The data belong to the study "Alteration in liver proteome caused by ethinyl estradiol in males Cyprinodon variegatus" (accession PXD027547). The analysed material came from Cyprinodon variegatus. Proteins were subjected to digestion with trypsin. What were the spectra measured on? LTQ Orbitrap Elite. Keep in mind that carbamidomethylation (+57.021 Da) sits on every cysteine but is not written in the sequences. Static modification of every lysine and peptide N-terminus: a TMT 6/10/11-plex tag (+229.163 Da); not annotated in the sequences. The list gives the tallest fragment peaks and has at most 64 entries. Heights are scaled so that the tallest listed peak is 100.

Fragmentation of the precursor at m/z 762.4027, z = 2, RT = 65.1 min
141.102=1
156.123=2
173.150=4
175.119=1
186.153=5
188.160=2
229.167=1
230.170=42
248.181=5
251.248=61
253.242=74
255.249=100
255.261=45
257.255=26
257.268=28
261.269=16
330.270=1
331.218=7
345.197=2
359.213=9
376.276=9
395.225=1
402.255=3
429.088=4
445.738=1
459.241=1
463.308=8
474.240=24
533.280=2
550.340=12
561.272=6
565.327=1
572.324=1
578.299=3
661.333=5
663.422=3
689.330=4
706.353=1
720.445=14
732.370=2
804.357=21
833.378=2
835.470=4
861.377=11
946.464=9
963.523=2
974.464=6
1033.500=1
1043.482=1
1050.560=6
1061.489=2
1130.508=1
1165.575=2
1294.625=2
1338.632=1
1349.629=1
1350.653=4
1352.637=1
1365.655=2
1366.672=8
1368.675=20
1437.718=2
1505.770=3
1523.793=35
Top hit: EDSQDGLSSK (near certain)
Modifications: only the fixed ones; Monoisotopic mass: 1522.7881 Da; Error: +1.8 ppm; Matched intensity: 36%; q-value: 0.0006; Measured neutral mass: 1522.791 Da; Order taken from the database: none
Interpreted peaks: whole tag (230.170), a1 (331.218), b1 (359.213), y1 (376.276), y2 (463.308), b2 (474.240), a3 (533.280), y3 (550.340), b3 (561.272), a4 (661.333), y4 (663.422), b4 (689.330), y5 (720.445), b5 (804.357), a6 (833.378), y6 (835.470), b6 (861.377), a7 (946.464), y7 (963.523), b7 (974.464), a8 (1033.500), b8-H2O (1043.482), y8 (1050.560), b8 (1061.489), b9-H2O (1130.508), precursor (1523.793)